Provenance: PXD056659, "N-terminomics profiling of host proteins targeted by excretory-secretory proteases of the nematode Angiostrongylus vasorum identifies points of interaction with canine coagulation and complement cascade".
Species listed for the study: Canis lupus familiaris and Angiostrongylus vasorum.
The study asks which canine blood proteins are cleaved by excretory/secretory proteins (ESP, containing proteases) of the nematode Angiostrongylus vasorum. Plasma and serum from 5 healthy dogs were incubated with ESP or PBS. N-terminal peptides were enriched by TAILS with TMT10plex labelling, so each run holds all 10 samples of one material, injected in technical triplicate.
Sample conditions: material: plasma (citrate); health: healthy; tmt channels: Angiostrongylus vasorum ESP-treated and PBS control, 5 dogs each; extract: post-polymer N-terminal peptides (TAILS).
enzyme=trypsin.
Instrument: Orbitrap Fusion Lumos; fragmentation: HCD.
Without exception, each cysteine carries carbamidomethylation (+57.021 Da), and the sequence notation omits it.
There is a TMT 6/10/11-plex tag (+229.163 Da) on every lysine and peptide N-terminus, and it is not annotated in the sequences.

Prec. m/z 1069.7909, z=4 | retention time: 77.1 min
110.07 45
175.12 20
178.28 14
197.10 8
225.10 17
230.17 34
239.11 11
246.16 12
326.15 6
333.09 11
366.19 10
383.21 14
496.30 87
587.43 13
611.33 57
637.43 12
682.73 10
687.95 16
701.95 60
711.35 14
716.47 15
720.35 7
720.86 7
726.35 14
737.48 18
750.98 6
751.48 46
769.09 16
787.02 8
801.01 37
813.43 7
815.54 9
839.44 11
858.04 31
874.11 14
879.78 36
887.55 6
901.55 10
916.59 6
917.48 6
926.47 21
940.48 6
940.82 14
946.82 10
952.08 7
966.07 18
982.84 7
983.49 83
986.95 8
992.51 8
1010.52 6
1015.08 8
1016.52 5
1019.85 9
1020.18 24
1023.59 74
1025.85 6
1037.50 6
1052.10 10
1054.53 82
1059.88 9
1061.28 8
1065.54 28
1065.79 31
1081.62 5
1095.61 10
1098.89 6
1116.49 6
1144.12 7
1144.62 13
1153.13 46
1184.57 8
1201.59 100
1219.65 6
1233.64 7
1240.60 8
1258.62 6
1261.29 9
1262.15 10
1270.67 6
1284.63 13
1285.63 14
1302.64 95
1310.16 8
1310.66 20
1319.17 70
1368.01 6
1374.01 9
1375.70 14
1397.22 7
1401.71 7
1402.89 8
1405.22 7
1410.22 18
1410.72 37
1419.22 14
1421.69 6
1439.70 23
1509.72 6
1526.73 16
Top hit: KEVTKEVVNSEDGSDCGDLSHTFAGSLDDLHAR
Confidence: firm, 99%
Modified residues: only the fixed ones
Monoisotopic mass: 4275.1322 Da
Precursor mass error: +0.5 ppm
Intensity explained: 84%
Bond coverage: 30 of 32
Protein: Fibrinogen alpha chain (FGA, A0A8I3NBI4)
Residues: 526-558
Observed mass: 4275.134 Da
Residues the ladder does not order: C16-D18
Explained peaks:
- y11, 1201.59
- y12, 1302.64
- y4, 496.30
- y9, 983.49
- y10, 1054.53
- b12(2+), 1023.59
- b18(2+), 1319.17
- b6(2+), 701.95
- y5, 611.33
- b15(2+), 1153.13
- b7(2+), 751.48
- immonium H, 110.07
- b8(2+), 801.01
- b20-NH3(2+), 1410.72
- b18(3+), 879.78
- tag ion, 230.17
- prec-NH3(4+) M+1, 1065.79
- b9(2+), 858.04
- prec-NH3(4+), 1065.54
- y13, 1439.70
- y8, 926.47
- y1, 175.12
- b18-NH3(2+), 1310.66
- b11(2+), 966.07
- b20-H2O(2+), 1410.22
- internal SH, 225.10
- b15(3+), 769.09
- y14, 1526.73
- b2, 716.47
- y13-H2O(2+), 711.35
- y6, 726.35
- b20(2+), 1419.22
- y3, 383.21
- b19(2+), 1375.70
- y12-H2O M+1, 1285.63
- b1, 587.43
- b15-NH3(2+), 1144.62
- y12-H2O, 1284.63
- y2, 246.16
- b5(2+), 637.43
- internal HT, 239.11
- internal DCG, 333.09
- y7, 839.44
- b12(3+), 682.73
- b13(2+), 1052.10
- b10(2+), 901.55
- b14(2+), 1095.61
- y3-NH3, 366.19
- b3, 815.54
- b18-H2O(2+), 1310.16
- internal SH-CO, 197.10
- y11-NH3, 1184.57
- b12-NH3(2+), 1015.08
- b6, 1402.89
- y13(2+) M+1, 720.86
- y13(2+), 720.35
- b15-H2O(2+), 1144.12
- y13-H2O, 1421.69
- b4, 916.59
- y10-NH3, 1037.50
- b32(3+), 1368.01
- internal SHT, 326.15
- b22(3+), 1025.85
- b19(3+), 917.48